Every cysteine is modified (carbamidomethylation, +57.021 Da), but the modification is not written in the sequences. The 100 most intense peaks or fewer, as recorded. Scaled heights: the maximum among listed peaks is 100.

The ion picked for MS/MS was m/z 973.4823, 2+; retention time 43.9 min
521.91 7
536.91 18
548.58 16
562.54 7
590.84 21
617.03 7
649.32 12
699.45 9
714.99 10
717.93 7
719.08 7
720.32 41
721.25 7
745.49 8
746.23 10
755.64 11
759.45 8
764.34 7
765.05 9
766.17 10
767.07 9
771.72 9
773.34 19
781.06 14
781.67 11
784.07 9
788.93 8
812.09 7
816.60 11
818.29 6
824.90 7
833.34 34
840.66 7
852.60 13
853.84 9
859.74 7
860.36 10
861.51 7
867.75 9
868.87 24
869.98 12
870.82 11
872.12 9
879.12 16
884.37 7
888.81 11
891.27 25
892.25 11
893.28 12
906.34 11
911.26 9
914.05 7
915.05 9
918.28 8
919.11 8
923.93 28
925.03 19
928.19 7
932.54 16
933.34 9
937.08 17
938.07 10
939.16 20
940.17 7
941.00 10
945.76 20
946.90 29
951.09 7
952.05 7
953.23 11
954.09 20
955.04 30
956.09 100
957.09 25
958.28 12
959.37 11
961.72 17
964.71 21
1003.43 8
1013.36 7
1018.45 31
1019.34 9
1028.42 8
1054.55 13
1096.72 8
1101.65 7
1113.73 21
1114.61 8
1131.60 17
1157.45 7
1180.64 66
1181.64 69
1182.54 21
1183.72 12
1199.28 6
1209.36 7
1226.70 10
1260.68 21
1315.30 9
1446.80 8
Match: VASNQGEELGQIATSNATR 99%
Modifications: none; Calculated mass: 1944.9501 Da; Precursor mass error: -0.0 ppm; Share of listed intensity explained: 14%; Cleavages seen: 7 of 18; Residues whose order the peaks leave open: V1-Q5, G6-E7, G10-Q11, T14-R19
Assigned peaks: y6 649.32, y7 720.32, y7 M+1 721.25, y8 833.34, parent-H2O²⁺ 964.71, y10 1018.45, y10 M+1 1019.34, y11 1131.60, b12 1226.70, y12 1260.68, y14 1446.80

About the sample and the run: Proteins were subjected to digestion with trypsin. Fragmentation used: CID. Fragments were measured at unit resolution, so match them within 0.5 m/z.